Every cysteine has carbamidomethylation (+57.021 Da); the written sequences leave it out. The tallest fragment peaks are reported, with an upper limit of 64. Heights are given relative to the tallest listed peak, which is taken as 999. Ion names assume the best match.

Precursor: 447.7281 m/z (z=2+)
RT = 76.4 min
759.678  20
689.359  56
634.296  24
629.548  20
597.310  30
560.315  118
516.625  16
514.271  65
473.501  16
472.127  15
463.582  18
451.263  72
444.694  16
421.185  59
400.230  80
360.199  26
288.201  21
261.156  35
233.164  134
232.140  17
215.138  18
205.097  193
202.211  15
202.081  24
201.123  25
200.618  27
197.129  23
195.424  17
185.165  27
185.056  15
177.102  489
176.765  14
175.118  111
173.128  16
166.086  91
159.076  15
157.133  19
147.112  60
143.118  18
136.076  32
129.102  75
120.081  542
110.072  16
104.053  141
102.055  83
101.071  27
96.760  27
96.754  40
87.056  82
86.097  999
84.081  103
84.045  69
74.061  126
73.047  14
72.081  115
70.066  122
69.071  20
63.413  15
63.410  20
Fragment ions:
m/z 72.08: imm V
m/z 84.08: imm K-NH3
m/z 86.10: imm L/I
m/z 87.06: imm N
m/z 120.08: imm F
m/z 129.10: y_1-H2O
m/z 147.11: y_1
m/z 233.16: a_2
m/z 261.16: b_2
m/z 421.19: y_3
m/z 634.30: b_5
Assignment: IFNVCNK [0.55] / GFEISQGR via the M+1 peak [0.05]
More than one sequence is compatible with the scan.

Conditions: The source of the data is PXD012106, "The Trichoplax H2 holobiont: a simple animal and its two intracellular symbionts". The sample material stems from Trichoplax sp. H2. Sample details: material: whole animals. Cleavage enzyme: trypsin. Instrument: Q Exactive, HCD.